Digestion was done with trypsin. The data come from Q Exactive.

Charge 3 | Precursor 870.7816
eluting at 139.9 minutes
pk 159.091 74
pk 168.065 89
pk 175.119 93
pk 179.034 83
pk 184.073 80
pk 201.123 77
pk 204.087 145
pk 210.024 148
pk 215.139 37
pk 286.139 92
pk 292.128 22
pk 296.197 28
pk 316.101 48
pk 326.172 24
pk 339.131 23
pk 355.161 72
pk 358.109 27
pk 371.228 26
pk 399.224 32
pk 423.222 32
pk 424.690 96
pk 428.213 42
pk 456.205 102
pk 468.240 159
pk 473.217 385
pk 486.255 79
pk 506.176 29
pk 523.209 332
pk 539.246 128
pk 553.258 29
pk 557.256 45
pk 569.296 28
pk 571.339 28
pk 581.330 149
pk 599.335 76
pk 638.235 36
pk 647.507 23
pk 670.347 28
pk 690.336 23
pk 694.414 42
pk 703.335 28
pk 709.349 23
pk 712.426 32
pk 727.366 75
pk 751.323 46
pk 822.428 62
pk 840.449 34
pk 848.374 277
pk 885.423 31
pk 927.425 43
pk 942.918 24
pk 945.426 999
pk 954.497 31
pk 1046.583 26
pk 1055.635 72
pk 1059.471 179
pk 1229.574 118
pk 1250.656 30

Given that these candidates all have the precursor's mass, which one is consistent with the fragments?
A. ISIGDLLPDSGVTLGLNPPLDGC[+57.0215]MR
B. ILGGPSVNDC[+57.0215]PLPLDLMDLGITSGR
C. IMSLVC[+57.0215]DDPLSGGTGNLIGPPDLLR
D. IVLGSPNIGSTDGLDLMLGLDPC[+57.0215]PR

Answer: A
For the b and y ions, the match counts are 15 for A, 1 for B, 1 for C and 1 for D.

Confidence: 0.99
Fragment ions:
  175.12 y1
  201.12 b2
  215.14 internal TL
  286.14 internal IGD
  296.20 b3-H2O
  326.17 internal LPD
  371.23 b4
  399.22 internal IGDL
  423.22 internal PPLD
  424.69 y7++
  456.21 internal PDSGV
  468.24 b5-H2O
  473.22 y8++
  486.26 b5
  523.21 y4
  557.26 internal PDSGVT
  581.33 b6-H2O
  599.34 b6
  638.24 y5
  694.41 b7-H2O
  712.43 b7
  751.32 y6
  848.37 y7
  927.43 y8-H2O
  945.43 y8
  1059.47 y9
  1229.57 y11
  1250.66 b13-H2O